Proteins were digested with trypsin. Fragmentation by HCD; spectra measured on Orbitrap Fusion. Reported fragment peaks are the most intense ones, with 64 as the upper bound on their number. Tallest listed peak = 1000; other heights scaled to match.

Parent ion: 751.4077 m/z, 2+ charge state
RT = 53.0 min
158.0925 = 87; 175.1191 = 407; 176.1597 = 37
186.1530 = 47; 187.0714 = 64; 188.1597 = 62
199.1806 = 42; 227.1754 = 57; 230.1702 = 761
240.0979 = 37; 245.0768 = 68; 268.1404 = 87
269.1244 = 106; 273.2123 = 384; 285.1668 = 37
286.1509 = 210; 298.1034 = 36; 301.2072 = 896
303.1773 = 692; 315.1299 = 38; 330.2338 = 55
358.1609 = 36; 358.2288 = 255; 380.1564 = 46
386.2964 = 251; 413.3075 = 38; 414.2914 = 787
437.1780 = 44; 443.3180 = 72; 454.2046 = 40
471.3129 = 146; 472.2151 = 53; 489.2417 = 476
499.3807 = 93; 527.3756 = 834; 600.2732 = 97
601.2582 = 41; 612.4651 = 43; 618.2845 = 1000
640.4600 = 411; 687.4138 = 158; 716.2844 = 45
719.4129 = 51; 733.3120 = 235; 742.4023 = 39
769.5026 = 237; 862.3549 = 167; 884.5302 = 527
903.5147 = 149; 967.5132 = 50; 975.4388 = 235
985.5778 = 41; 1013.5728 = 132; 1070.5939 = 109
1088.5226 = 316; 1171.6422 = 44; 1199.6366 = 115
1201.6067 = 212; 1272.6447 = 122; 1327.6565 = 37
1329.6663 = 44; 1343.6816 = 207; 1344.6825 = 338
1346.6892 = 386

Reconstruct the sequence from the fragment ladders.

The neutral mass of the precursor (m/z 751.4077, 2+) is 1500.801 Da.

y series, reading in from the C-terminus, initial value water plus a proton (19.018):
y1 175.1191: +156.1013 = R
y2 303.1773: +128.0582 = Q
y? 489.2417: +186.0644 = a gap consistent with W, or A + D, or E + G
y? 618.2845: +129.0428 = E
y? 733.3120: +115.0275 = D
y? 862.3549: +129.0429 = E
y? 975.4388: +113.0839 = L/I
y? 1088.5226: +113.0838 = L/I
y? 1201.6067: +113.0841 = L/I
Intact peptide (MH+) less the final y ion: 300.20 = A with the terminal +229.16

From the N-terminus, the b series, with one proton (1.007) as its origin:
b1 301.2072: +300.1999 = A with the terminal +229.16
b2 414.2914: +113.0842 = L/I
b3 527.3756: +113.0842 = L/I
b4 640.4600: +113.0844 = L/I
b5 769.5026: +129.0426 = E
b6 884.5302: +115.0276 = D
b7 1013.5728: +129.0426 = E
b8 1070.5939: +57.0211 = G
b9 1199.6366: +129.0427 = E
Last b ion to MH+ minus water: 284.16 = a gap consistent with Q + R

This spectrum was matched to (+229.16)-AILIEDEGEQR, which has a computed mass of 1500.799 Da. The steps do not tell L from I, so the letters chosen there are not shown by the ladders.

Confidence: 99%
Ion assignments: y1 at 175.1191, y2 at 303.1773, y4 at 489.2417, y5 at 618.2845, y6 at 733.3120, y7 at 862.3549, y8 at 975.4388, y9 at 1088.5226, y10 at 1201.6067, b1 at 301.2072, b2 at 414.2914, b3 at 527.3756, b4 at 640.4600, b5 at 769.5026, b6 at 884.5302, b7 at 1013.5728, b8 at 1070.5939, b9 at 1199.6366, y1-NH3 at 158.0925, y2-H2O at 285.1668, y2-NH3 at 286.1509, y4-NH3 at 472.2151, y5-H2O at 600.2732, y5-NH3 at 601.2582, y6-NH3 at 716.2844, a1 at 273.2123, a2 at 386.2964, a3 at 499.3807, a4 at 612.4651, a7 at 985.5778, a9 at 1171.6422, p-H2O++ at 742.4023, EG internal at 187.0714, IL-CO internal at 199.1806, IL internal at 227.1754, ED internal at 245.0768, GEQ internal at 315.1299, IED internal at 358.1609, tag ion at 230.1702